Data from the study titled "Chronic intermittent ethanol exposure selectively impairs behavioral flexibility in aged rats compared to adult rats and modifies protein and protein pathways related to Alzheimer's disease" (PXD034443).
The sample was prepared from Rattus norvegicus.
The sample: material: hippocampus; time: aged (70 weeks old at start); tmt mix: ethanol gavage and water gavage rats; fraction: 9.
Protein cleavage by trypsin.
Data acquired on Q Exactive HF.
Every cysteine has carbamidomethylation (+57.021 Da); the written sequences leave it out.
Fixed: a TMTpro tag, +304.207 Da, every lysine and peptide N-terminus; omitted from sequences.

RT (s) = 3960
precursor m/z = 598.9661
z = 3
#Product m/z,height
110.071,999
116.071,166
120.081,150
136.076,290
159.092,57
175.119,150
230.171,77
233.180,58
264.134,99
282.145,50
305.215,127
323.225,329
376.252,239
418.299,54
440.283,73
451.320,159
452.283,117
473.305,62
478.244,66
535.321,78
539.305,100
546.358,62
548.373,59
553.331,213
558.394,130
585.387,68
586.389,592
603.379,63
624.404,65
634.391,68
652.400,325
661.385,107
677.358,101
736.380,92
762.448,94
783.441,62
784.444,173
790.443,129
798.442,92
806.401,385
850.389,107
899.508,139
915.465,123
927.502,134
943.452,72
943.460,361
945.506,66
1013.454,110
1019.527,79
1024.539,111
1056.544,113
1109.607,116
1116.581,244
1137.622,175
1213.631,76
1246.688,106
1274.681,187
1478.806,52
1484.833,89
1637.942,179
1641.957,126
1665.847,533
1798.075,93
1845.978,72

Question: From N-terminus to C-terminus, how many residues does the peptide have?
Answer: 12 residues.

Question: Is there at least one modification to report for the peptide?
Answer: The answer is no.

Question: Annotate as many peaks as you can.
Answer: 175.119 -> y1+ +R, 478.244 -> y4+ +MAT, 452.283 -> b1+ +F, 553.331 -> b2+ +T, 652.400 -> b3+ +V, 783.441 -> b4+ +M, 535.321 -> b2-H2O+, 634.391 -> b3-H2O+, 624.404 -> a3+, 120.081 -> imm F, 136.076 -> imm Y, 305.215 -> cleaved tag

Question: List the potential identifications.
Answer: FTVMYNEQMATR, 99%